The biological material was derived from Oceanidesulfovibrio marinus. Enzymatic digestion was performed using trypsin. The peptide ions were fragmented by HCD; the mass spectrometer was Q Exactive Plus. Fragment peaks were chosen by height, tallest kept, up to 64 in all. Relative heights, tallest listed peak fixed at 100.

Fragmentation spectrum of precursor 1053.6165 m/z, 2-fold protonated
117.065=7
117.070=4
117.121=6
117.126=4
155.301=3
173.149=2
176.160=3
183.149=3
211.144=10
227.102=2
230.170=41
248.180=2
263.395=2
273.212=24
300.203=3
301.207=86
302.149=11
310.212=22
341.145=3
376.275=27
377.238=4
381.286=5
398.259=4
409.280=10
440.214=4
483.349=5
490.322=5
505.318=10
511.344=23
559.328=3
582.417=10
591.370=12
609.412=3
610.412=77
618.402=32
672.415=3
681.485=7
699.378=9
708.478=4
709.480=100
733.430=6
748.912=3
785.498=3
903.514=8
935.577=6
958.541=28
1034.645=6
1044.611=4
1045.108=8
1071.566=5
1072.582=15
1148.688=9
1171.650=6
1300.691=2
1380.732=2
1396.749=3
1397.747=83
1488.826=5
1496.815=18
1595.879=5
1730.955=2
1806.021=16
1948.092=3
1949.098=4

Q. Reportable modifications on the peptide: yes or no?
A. Yes, the peptide is modified: a TMT 6/10/11-plex tag on the N-terminus and a TMT 6/10/11-plex tag on K15.

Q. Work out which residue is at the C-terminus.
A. Lysine, K.

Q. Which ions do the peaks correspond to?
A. y1 +K(+229.16) 376.28, y2 +E 505.32, y3 +L 618.40, y4 +D 733.43, y6 +PQ 958.54, y7 +N 1072.58, y8 +V 1171.65, y9 +E 1300.69, y10 +P 1397.75, y10++ 699.38, y11 +V 1496.82, y11++ 748.91, y12 +V 1595.88, y14 +PL 1806.02, y14++ 903.51, b1 +(+229.16)-A 301.21, b2 +P 398.26, b3 +L 511.34, b4 +V 610.41, b5 +V 709.48, b7 +PE 935.58, b8 +V 1034.65, b9 +N 1148.69, b12 +PQD 1488.83, b14 +LE 1730.96, y10-NH3 1380.73, a1 273.21, a3 483.35, a4 582.42, a5 681.49, p-H2O++ 1044.61, p-NH3++ 1045.11, internal PL-CO 183.15, internal PL 211.14, internal PE 227.10, internal PLV 310.21, internal PQD 341.15, internal PLVV 409.28, internal PEVN 440.21, tag ion 230.17

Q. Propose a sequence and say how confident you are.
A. (+229.16)-APLVVPEVNPQDLEK(+229.16)
Probability correct: 0.99
Competing matches: none

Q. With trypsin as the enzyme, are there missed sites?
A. No missed cleavages.